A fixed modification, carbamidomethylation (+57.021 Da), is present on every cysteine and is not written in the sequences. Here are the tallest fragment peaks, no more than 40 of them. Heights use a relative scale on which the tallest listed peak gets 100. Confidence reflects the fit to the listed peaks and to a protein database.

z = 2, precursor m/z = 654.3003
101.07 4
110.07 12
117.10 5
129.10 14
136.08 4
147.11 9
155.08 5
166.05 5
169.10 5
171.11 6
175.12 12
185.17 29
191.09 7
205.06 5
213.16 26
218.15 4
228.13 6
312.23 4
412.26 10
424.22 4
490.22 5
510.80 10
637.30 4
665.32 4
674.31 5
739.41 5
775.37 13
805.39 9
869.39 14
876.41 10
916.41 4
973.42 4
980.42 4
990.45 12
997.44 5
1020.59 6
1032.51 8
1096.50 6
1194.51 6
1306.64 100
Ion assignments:
y1: 147.11
y4: 424.22
y6: 674.31
y7: 775.37
y8: 876.41
y9: 990.45
y11: 1194.51
b2: 171.11
y1-H2O: 129.10
y9-NH3: 973.42
b10-H2O: 980.42
imm. Y: 136.08
Hits:
#1 IGM(ox)NTTYSGGYK [99%]
Mods: oxidation on M3 | Calculated monoisotopic mass: 1306.5864 Da | Bond coverage: 8 of 11 | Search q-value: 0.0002 | Species: Streptomyces rimosus

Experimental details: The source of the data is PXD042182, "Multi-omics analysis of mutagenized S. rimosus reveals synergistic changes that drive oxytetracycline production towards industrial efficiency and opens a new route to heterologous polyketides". The biological material was derived from Streptomyces rimosus subsp. rimosus. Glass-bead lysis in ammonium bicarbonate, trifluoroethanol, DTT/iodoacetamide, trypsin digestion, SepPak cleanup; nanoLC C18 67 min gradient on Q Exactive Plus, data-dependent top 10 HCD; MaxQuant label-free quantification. Sample conditions: material: cells. Enzyme used for proteolysis: trypsin. Fragments with a clear isotope pattern were recalculated as singly charged ions.